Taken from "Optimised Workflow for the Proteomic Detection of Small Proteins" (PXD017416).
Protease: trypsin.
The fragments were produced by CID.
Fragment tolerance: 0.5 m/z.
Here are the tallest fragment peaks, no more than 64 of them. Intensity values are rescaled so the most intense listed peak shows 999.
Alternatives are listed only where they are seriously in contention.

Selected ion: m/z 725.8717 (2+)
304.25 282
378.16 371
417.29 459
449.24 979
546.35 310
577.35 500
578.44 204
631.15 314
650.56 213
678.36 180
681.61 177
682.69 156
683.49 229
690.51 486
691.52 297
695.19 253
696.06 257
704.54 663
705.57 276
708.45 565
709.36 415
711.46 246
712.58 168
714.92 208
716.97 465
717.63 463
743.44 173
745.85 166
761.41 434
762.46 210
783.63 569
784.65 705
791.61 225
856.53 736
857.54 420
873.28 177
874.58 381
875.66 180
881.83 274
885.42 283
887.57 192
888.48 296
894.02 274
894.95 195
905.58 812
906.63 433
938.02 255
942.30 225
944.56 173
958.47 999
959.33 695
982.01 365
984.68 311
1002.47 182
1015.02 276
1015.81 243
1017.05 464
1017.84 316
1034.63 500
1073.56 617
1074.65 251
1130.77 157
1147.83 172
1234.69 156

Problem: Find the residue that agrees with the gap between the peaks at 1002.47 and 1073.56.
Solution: The distance between the peaks is 71.09, which fits the residue mass of alanine (A), 71.04.

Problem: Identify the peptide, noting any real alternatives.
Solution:
#1 [+43.0058]-FILENTLQAC[+57.0215]AK (0.85)
#2 anything else (0.15)

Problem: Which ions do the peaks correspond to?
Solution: 378.16: y3 | 449.24: y4 | 577.35: y5 | 690.51: y6 | 791.61: y7 | 905.58: y8 | 1034.63: y9 | 1147.83: y10 | 631.15: y11^2+ | 304.25: b2 | 417.29: b3 | 546.35: b4 | 761.41: b6 | 874.58: b7 | 1002.47: b8 | 1073.56: b9 | 887.57: y8-H2O | 888.48: y8-NH3 | 743.44: b6-H2O | 856.53: b7-H2O | 716.97: prec-H2O^2+ | 578.44: y5 isotope | 762.46: b6 isotope | 857.54: b7-H2O isotope | 875.66: b7 isotope | 906.63: y8 isotope | 1074.65: b9 isotope

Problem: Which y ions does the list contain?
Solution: y3, y4, y5, y6, y7, y8, y9, y10 and y11.

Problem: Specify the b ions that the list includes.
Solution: b2, b3, b4, b6, b7, b8 and b9.